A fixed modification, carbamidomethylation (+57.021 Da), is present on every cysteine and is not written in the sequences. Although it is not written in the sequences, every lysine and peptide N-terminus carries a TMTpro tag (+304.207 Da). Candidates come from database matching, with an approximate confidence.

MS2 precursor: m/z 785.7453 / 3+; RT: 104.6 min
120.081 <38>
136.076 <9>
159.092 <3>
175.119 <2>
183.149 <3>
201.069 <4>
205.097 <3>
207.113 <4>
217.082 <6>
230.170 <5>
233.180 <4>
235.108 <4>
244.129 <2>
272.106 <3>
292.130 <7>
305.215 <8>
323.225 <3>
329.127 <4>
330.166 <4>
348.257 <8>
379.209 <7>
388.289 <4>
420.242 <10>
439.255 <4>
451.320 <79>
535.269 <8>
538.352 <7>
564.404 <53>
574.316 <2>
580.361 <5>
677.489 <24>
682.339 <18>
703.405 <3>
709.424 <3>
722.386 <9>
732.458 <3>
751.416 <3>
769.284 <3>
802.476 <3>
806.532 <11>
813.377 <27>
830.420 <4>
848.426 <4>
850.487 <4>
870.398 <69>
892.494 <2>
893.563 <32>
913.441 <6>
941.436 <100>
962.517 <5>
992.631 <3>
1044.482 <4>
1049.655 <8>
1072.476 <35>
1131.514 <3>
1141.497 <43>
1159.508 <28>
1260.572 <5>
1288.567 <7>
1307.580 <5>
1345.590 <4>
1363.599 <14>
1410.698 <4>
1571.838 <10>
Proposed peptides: {"N(+0.98)DFMGAMSFGVSELLK": 0.99}
Formula: C93[13C]14H169N19[15N]4O31S2; Explained intensity: 82%; Bonds covered: 15 of 15; Species: Rattus norvegicus; Order not shown by the fragments: none
Ions assigned: b6 941.436, y1 451.320, b5 870.398, y2 564.404, b8-H2O 1141.497, immonium F 120.081, b7 1072.476, y5 893.563, b8 1159.508, b4 813.377, y3 677.489, b3 682.339, b10 1363.599, y4 806.532, b1 420.242, cleaved tag 305.215, y7 1049.655, b2 535.269, int(SFG) 292.130, b9-H2O 1288.567, a6 913.441, int(SE) 217.082, b10-H2O 1345.590, a7 1044.482, int(SF) 235.108, int(SF-CO) 207.113, int(SEL) 330.166, y6 992.631, a8 1131.514, int(FG) 205.097, int(GVS) 244.129

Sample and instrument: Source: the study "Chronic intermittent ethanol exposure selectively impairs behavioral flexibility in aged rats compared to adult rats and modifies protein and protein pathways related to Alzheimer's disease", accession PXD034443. Sample origin: Rattus norvegicus. The peptides result from digestion with trypsin. MS instrument: Q Exactive HF.